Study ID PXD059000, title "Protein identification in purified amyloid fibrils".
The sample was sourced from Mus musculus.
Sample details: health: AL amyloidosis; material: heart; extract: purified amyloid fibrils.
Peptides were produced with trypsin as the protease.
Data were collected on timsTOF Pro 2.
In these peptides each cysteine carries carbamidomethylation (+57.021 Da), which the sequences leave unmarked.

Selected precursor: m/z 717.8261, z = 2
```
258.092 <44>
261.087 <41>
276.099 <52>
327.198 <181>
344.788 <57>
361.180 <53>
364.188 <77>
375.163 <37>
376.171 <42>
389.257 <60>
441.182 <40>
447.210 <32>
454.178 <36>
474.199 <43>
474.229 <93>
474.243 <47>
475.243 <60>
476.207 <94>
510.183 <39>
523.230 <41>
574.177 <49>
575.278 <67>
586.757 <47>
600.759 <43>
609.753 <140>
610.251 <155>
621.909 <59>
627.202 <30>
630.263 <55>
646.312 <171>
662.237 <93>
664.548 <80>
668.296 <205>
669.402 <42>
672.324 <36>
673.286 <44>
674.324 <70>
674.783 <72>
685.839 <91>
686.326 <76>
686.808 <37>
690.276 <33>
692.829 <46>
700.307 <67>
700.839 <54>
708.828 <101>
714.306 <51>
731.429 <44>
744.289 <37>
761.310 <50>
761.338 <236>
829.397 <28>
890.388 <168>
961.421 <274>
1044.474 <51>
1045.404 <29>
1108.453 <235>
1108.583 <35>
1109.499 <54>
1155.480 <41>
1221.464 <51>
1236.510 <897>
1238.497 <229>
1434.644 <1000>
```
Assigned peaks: 361.180 = y3, 476.207 = y4, 575.278 = y5, 646.312 = y6, 761.338 = y7, 890.388 = y8, 961.421 = y9, 1108.453 = y10, 1236.510 = y11, 668.296 = y12^2, 327.198 = b3, 474.243 = b4, 674.324 = b6, 609.753 = y11-H2O^2, 610.251 = y11-NH3^2, 708.828 = p-H2O^2, 1434.644 = p, 276.099 = internal QM[Oxidation]
Putative peptide: VVQM[Oxidation]AEDAVDGER - 0.99
Mods: oxidation on M4
Elemental formula: C57H95N17O24S
Calculated monoisotopic mass: 1433.6457 Da
Error: -5.6 ppm
Matched intensity: 62%
Organism: Mus musculus
Neutral mass: 1433.638 Da